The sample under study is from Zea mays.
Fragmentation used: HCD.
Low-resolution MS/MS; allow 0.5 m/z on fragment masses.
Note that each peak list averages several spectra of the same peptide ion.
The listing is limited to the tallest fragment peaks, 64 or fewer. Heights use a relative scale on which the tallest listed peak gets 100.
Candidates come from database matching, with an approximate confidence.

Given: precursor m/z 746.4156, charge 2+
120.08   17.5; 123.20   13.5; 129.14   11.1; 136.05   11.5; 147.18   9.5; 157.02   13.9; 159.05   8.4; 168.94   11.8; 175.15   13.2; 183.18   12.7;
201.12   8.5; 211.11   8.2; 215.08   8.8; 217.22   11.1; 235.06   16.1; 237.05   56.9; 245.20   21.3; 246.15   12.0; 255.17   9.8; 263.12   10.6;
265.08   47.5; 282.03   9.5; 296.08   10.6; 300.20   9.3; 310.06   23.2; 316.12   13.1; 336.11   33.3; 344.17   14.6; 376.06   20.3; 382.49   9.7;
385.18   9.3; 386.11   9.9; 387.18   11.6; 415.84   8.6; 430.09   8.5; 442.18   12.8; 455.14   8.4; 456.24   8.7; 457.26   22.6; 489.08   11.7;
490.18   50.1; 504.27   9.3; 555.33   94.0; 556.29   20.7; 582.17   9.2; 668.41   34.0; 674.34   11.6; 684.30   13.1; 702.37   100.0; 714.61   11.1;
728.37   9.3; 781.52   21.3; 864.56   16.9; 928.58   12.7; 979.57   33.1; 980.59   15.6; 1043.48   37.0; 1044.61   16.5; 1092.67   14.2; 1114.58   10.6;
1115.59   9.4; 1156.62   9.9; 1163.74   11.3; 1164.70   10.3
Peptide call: TYAIDM(+15.99)LLPALVR - 99%
Mods: oxidation on M6
Calculated monoisotopic mass: 1490.8167 Da
Matched intensity: 37%
Backbone bonds with an ion: 9 of 12
What each peak is:
| m/z | ion |
|---|---|
| 175.15 | y1 |
| 387.18 | y3 |
| 555.33 | y5 |
| 668.41 | y6 |
| 781.52 | y7 |
| 928.58 | y8 |
| 1043.48 | y9 |
| 1156.62 | y10 |
| 265.08 | b2 |
| 336.11 | b3 |
| 157.02 | y1-H2O |
| 237.05 | a2 |
| 136.05 | imm(Y) |
| 556.29 | y5 iso1 |
| 1044.61 | y9 iso1 |